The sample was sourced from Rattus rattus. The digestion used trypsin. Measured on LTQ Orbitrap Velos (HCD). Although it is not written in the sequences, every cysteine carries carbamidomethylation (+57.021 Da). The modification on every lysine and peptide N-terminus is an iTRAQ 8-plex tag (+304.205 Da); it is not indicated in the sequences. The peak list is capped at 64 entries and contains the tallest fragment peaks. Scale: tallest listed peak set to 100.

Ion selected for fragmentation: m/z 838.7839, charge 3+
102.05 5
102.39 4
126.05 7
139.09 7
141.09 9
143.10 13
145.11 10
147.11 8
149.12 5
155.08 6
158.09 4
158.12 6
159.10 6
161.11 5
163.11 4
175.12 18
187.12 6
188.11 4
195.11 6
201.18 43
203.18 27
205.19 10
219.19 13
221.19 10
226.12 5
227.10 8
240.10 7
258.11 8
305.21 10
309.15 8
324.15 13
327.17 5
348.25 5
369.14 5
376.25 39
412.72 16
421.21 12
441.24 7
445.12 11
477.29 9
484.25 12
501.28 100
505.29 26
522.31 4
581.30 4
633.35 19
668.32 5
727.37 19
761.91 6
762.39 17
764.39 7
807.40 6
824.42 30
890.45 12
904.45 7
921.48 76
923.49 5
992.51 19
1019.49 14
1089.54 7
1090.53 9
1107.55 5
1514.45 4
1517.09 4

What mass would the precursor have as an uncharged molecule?
Computed: 2513.330 Da. Method: (m/z − 1.00728) × 3.

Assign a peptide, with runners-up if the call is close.
AEQEQEAKAPPPEPGATR (99%)

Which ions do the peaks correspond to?
y5 = 501.28; y9 = 921.48; b1 = 376.25; y8 = 824.42; b2 = 505.29; y10 = 992.51; b3 = 633.35; y7 = 727.37; y1 = 175.12; b4 = 762.39; y8 2+ = 412.72; b6 = 1019.49; PPE internal = 324.15; PPPE internal = 421.21; y5-NH3 = 484.25; b5 = 890.45; cleaved tag = 305.21; b7 = 1090.53; a2 = 477.29; PE internal = 227.10; EQ internal = 258.11; y9-NH3 = 904.45; EQ-H2O internal = 240.10; y8-NH3 = 807.40; PP internal = 195.11; b8 2+ = 761.91; PG internal = 155.08; PGAT internal = 327.17; imm E = 102.05; PGA internal = 226.12; y1-NH3 = 158.09

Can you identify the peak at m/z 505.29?
At m/z 505.29: b2, corresponding to the first 2 residues (AE), charge 1+.